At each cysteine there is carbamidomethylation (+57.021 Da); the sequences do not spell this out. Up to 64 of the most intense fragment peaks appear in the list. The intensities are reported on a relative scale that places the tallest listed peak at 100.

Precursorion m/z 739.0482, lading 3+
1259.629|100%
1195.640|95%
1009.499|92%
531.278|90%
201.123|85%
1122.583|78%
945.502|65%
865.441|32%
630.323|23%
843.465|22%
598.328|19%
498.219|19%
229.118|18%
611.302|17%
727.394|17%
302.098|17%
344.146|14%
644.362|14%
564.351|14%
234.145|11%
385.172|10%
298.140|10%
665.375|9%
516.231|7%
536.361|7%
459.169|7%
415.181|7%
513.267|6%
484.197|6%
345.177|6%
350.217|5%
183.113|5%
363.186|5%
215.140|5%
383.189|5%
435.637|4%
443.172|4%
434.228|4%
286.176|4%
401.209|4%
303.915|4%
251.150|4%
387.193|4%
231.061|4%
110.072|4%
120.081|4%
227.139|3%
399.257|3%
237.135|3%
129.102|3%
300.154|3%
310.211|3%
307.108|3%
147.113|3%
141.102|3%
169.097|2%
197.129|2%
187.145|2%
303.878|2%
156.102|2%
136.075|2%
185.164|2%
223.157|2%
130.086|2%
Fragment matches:
mz,ion
147.113,y1+ +K
234.145,y2+ +S
363.186,y3+ +E
434.228,y4+ +A
531.278,y5+ +P
644.362,y6+ +L
1009.499,y9+ +FAM[Oxidation]
1122.583,y10+ +L
1259.629,y11+ +H
630.323,y11++
843.465,y15++
229.118,b2+ +DL
344.146,b3+ +D
459.169,b4+ +D
129.102,y1-H2O+
130.086,y1-NH3+
345.177,y3-H2O+
513.267,y5-H2O+
387.193,y7-H2O++
945.502,y9-CH4SO+
1195.640,y11-CH4SO+
598.328,y11-CH4SO++
727.394,y13-H2O++
201.123,a2+
141.102,int. PA-CO
169.097,int. PA
187.145,int. LT-CO
197.129,int. LT-H2O
215.140,int. LT
231.061,int. DD
237.135,int. VH
251.150,int. HL
286.176,int. ALT
298.140,int. PAE
300.154,int. DAL
302.098,int. DDA
350.217,int. LVH
385.172,int. PAES
399.257,int. ALTL
415.181,int. LDDA
110.072,H immonium
120.081,F immonium
Rank 1: DLDDALTLVHLFAM[Oxidation]LPAESK
Estimated probability: 0.99
PTMs: oxidation on M14
Elemental formula: C99H159N23O32S
Matched intensity: 85%
Cleavages seen: 13 of 19
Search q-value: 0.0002
Residues whose order the peaks leave open: D1-L2, L6-V9, F12-M14

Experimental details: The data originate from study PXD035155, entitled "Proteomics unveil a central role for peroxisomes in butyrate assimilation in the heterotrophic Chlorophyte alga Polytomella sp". Sample species: Polytomella sp. SAG 198.80. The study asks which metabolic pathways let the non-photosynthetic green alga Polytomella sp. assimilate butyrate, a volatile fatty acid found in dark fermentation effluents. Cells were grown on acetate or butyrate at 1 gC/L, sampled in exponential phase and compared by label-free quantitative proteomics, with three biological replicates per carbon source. Recorded for this sample: strain: SAG 198.80; material: cells; medium: HAP medium with acetate (1 gC/L); time: exponential growth phase. Enzyme used for proteolysis: trypsin. Instrument used: Q Exactive HF.